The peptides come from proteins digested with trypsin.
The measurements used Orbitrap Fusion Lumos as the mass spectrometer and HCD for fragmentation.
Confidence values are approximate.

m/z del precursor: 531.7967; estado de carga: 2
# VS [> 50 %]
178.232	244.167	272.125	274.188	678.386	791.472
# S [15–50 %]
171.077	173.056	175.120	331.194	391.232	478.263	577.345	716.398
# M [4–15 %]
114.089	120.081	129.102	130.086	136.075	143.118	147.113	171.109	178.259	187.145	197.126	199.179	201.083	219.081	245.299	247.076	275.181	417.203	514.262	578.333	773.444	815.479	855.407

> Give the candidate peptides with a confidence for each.
DGVLTVSFPK - firm, 99%

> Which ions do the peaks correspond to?
y7	791.472
y6	678.386
y2	244.167
b3	272.125
y5	577.345
y4	478.263
b2	173.056
y3	391.232
y1	147.113
y1-18	129.102
y1-17	130.086
immonium F	120.081

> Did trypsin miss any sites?
None present.

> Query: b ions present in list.
b2 and b3.

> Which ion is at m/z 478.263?
Peak m/z 478.263 -> y4: the last 4 residues (SFPK), charge 1+.

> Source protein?
Uncharacterized protein (I4F81_005531, A0ACC3BYE9, Pyropia yezoensis), residues 217 to 226.